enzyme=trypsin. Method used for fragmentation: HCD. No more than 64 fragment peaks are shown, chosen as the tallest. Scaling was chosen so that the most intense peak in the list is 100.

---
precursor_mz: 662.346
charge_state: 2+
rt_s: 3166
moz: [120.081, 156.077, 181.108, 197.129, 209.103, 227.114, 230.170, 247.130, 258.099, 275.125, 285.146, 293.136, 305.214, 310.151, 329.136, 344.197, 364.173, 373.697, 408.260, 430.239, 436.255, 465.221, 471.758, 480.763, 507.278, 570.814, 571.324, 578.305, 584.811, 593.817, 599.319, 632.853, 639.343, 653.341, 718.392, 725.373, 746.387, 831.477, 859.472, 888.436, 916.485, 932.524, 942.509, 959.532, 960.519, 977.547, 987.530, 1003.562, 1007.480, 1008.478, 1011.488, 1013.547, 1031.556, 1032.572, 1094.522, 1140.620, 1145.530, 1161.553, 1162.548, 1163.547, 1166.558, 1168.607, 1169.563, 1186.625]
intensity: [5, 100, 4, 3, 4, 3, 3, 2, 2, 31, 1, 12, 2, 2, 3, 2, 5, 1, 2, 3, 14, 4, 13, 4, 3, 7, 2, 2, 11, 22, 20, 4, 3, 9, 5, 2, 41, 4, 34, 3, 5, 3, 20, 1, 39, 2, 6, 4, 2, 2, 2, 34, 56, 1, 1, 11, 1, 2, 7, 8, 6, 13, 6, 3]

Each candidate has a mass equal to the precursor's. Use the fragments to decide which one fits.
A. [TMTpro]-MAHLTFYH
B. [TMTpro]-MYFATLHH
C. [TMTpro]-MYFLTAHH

(C)

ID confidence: 99%
Identified fragments: 156.08 is y(1) | 293.14 is y(2) | 364.17 is y(3) | 465.22 is y(4) | 578.31 is y(5) | 725.37 is y(6) | 888.44 is y(7) | 436.26 is b(1) | 599.32 is b(2) | 746.39 is b(3) | 859.47 is b(4) | 960.52 is b(5) | 1031.56 is b(6) | 1168.61 is b(7) | 584.81 is b(7)(2+) | 275.13 is y(2)-H2O | 942.51 is b(5)-H2O | 1013.55 is b(6)-H2O | 408.26 is a(1) | 571.32 is a(2) | 718.39 is a(3) | 831.48 is a(4) | 932.52 is a(5) | 1003.56 is a(6) | 1140.62 is a(7) | 653.34 is precursor-H2O(2+) | 181.11 is int. AH-CO | 209.10 is int. AH | 310.15 is int. TAH | 120.08 is imm. F | 305.21 is tag ion